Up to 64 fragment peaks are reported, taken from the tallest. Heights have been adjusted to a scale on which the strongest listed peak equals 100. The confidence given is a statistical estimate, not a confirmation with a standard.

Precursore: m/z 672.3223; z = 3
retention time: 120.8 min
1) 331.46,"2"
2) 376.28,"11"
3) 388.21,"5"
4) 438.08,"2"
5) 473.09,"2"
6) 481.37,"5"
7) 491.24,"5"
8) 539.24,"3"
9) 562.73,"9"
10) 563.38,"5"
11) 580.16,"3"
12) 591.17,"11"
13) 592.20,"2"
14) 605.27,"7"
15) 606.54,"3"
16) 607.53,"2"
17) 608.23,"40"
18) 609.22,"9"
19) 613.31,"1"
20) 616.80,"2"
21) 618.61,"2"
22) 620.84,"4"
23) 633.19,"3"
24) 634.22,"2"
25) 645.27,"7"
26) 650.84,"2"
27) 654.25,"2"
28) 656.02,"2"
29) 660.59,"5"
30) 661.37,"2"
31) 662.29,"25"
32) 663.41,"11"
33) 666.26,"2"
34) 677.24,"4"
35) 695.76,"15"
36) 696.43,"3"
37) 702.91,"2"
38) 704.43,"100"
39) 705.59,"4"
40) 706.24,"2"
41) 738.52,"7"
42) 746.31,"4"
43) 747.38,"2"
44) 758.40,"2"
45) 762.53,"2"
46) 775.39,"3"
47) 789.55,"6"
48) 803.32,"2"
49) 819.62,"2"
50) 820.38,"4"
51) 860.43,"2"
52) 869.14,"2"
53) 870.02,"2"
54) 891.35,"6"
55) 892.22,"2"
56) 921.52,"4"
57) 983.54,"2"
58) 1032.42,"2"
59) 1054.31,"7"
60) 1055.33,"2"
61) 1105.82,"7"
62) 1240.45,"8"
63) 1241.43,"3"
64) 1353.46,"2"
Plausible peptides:
* NYC[Carbamidomethyl]GLPGEYWLGNDK[TMT6plex] - confident, 99%
Modifications: carbamidomethylation on C3 and a TMT 6/10/11-plex tag on K15
Precursor mass error: -0.3 ppm
Intensity explained: 76%
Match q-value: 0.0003
Protein: Fibrinogen beta chain (FGB, P02675)
Neutral mass: 2013.945 Da
What each peak is: 376.28 y1, 388.21 y5(2+), 438.08 b3, 481.37 y6(2+), 491.24 y2, 562.73 y7(2+), 580.16 a5, 591.17 b5-NH3, 592.20 b5-NH3 M+1, 605.27 y3, 608.23 b5, 609.22 b5 M+1, 620.84 b10(2+), 645.27 y4-NH3, 656.02 y9(2+), 662.29 y4, 663.41 y4 M+1, 695.76 y10-NH3(2+) or y10-H2O(2+), 704.43 y10(2+), 775.39 y5, 789.55 y12(2+), 820.38 b14(2+), 891.35 b8, 892.22 b8 M+1, 1054.31 b9, 1055.33 b9 M+1, 1240.45 b10, 1241.43 b10 M+1

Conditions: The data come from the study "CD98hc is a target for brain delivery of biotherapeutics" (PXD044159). The biological material was derived from Homo sapiens. Cleaved with trypsin. Acquisition details: instrument Orbitrap Fusion, fragmentation CID. Low-resolution MS/MS; allow 0.5 m/z on fragment masses.